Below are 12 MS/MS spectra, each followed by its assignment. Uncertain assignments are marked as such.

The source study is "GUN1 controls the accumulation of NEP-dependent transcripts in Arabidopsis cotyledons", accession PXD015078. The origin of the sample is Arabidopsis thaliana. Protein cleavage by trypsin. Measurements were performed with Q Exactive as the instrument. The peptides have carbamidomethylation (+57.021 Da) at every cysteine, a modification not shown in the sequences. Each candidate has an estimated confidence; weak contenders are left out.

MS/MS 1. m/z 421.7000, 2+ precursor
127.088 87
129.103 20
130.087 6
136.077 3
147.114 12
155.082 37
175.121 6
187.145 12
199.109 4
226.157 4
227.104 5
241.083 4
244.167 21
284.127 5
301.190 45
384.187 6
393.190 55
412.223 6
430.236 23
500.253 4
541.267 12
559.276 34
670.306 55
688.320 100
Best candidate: GPEEEGPK
Chance of being right: 0.99
Could also be: none found
Modifications: none
Calculated monoisotopic mass: 841.3818 Da
Peak labels:
127.088: a2
129.103: y1-H2O
130.087: y1-NH3
147.114: y1
155.082: b2
199.109: internal PE-CO
226.157: y2-H2O
227.104: internal PE
244.167: y2
284.127: b3
301.190: y3
384.187: y7-H2O²⁺
393.190: y7²⁺
412.223: y4-H2O
430.236: y4
541.267: y5-H2O
559.276: y5
670.306: y6-H2O
688.320: y6

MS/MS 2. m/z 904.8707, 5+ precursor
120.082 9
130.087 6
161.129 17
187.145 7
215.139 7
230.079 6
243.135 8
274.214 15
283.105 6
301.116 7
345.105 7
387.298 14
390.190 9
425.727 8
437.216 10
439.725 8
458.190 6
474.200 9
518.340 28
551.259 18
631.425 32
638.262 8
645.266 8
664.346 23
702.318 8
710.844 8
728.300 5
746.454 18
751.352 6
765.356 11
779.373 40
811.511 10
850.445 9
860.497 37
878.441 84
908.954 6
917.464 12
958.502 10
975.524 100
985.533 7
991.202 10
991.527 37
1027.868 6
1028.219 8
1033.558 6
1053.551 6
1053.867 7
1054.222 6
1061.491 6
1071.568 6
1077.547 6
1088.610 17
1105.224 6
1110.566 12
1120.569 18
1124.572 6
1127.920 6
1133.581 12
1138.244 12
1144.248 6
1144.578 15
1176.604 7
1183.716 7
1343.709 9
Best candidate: none found

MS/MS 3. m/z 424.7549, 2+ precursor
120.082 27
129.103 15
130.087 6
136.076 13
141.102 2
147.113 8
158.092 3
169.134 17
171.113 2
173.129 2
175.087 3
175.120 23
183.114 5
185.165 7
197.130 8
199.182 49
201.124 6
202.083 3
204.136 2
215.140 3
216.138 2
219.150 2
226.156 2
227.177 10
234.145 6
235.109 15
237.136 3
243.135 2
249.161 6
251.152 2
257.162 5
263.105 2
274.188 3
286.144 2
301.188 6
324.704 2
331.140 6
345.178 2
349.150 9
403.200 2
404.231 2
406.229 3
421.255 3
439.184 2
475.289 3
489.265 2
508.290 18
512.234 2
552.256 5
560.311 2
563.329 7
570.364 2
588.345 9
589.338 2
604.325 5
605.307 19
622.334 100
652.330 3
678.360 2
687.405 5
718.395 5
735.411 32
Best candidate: LLNSFVR
Chance of being right: 0.98
Could also be: none found
Modifications: none
Calculated monoisotopic mass: 847.4916 Da
Peak labels:
120.082: Imm-F
158.092: y1-NH3
175.120: y1
199.182: a2
202.083: internal NS
227.177: b2
235.109: internal SF
257.162: y2-NH3
274.188: y2
331.140: internal NSF-H2O
349.150: internal NSF
404.231: y3-NH3
421.255: y3
508.290: y4
604.325: y5-H2O
605.307: y5-NH3
622.334: y5
718.395: y6-NH3
735.411: y6

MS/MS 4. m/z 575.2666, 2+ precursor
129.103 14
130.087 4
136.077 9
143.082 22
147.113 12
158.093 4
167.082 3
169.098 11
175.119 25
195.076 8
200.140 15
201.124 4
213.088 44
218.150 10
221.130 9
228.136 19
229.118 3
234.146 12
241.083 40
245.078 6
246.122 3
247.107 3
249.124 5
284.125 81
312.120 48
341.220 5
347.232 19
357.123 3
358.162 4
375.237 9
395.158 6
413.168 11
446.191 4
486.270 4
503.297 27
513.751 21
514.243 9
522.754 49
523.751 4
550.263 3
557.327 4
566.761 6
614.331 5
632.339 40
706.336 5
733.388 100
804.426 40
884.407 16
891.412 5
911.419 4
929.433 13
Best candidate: not identified

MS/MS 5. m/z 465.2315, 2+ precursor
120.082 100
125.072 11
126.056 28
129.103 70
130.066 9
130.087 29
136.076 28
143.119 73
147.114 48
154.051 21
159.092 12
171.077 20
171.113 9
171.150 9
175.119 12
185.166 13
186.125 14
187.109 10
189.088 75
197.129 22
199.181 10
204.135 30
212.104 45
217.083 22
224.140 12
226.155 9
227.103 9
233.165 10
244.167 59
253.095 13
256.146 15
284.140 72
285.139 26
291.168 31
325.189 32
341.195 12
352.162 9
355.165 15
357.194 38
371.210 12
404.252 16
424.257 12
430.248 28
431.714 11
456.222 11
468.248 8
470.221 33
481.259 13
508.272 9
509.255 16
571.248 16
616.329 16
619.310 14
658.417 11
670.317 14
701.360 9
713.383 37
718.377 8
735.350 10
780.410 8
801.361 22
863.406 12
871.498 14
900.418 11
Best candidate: SEPWWPK
Chance of being right: 0.90
Could also be: none found
Modifications: none
Calculated monoisotopic mass: 928.4443 Da
Peak labels:
129.103: y1-H2O
130.087: y1-NH3
147.114: y1
159.092: Imm-W
189.088: a2
217.083: b2
226.155: y2-H2O
244.167: y2
357.194: y5²⁺
430.248: y3
470.221: internal PWW
616.329: y4
713.383: y5

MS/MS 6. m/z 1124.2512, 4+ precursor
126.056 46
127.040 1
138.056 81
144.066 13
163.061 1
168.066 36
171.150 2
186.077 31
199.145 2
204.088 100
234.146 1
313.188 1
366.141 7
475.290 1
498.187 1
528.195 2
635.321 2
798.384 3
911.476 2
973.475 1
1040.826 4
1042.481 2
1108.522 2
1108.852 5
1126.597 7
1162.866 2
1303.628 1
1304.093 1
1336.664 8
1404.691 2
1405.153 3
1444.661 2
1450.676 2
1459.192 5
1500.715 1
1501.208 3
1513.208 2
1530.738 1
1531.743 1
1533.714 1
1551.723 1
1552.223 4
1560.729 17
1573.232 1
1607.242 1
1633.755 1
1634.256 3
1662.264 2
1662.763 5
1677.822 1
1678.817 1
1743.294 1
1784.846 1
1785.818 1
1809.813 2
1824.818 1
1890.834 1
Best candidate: no confident match

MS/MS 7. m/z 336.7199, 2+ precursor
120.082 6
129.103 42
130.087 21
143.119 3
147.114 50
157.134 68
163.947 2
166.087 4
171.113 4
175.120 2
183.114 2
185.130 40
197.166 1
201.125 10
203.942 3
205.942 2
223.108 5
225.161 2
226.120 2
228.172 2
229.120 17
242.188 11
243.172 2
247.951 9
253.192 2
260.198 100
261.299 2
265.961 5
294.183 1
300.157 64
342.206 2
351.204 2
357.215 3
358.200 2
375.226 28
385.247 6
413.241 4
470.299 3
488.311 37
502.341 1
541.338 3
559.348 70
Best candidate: ITIGVGL
Chance of being right: 0.20
Could also be: LTLGVGL (prob. 0.20)
Peak labels, taking the likeliest candidate:
171.113: y2-H2O
385.247: b4
541.338: b6
559.348: y6

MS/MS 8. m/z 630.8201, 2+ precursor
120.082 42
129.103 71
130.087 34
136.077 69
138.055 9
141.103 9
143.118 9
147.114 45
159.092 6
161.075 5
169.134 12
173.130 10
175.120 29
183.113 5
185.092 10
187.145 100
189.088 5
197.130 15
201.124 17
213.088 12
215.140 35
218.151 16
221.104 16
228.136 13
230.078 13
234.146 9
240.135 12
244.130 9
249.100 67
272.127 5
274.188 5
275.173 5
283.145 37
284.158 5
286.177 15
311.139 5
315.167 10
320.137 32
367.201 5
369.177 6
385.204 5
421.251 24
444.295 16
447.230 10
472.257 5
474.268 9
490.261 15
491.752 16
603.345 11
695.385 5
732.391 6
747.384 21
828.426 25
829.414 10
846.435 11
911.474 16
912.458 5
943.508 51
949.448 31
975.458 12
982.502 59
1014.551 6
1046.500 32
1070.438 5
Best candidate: not identified

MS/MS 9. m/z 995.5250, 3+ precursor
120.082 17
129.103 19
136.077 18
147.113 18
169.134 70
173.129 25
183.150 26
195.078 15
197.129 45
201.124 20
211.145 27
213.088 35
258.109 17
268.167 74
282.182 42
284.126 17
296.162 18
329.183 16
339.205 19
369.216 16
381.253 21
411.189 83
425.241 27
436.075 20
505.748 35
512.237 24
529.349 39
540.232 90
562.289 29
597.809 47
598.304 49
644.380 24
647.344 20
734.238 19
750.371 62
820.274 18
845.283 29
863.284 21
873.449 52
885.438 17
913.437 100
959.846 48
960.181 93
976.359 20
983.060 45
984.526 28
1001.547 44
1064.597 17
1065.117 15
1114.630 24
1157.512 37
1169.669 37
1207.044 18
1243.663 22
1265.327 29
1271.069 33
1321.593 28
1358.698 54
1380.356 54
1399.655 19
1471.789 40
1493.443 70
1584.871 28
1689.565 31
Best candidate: no peptide assigned

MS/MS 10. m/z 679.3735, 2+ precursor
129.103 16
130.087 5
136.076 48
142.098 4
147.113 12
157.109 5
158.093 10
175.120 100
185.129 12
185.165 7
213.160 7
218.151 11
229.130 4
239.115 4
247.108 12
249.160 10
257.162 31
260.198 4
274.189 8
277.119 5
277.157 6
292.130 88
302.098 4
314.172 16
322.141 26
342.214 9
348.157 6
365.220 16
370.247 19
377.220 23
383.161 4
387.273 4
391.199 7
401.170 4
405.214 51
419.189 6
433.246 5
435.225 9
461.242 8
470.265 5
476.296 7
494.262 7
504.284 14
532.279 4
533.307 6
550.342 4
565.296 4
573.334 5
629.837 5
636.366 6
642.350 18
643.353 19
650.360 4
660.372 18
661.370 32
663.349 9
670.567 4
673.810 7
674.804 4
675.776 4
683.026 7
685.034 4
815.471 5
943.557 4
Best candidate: VGEEKEIQQGLK
Chance of being right: 0.70
Could also be: none found
Peak labels:
129.103: a2
130.087: y1-NH3
147.113: y1
260.198: y2
573.334: y5
629.837: y11²⁺
815.471: y7
943.557: y8

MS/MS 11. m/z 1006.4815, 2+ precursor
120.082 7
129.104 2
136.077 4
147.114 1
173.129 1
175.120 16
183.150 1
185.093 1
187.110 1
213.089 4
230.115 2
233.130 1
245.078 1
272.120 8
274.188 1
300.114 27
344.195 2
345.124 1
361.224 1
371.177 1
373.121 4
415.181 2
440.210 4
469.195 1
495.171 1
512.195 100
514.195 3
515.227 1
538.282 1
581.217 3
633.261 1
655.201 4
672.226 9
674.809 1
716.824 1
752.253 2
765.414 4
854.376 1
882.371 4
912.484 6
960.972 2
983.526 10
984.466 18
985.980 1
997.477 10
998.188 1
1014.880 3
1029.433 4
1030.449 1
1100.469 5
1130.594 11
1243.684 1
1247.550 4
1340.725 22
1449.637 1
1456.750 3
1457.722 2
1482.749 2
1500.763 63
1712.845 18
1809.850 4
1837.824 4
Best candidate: no peptide assigned

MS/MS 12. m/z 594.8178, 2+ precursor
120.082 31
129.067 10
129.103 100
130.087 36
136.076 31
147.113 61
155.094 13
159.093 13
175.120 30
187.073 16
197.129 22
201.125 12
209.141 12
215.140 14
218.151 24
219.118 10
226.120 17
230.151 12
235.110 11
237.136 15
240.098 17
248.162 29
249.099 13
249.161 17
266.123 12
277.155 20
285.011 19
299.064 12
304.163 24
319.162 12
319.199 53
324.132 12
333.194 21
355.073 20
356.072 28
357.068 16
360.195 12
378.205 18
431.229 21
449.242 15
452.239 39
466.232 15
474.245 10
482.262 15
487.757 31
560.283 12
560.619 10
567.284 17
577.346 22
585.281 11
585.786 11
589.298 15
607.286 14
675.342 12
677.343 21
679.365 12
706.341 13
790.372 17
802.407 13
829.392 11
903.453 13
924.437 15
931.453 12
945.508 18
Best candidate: unidentified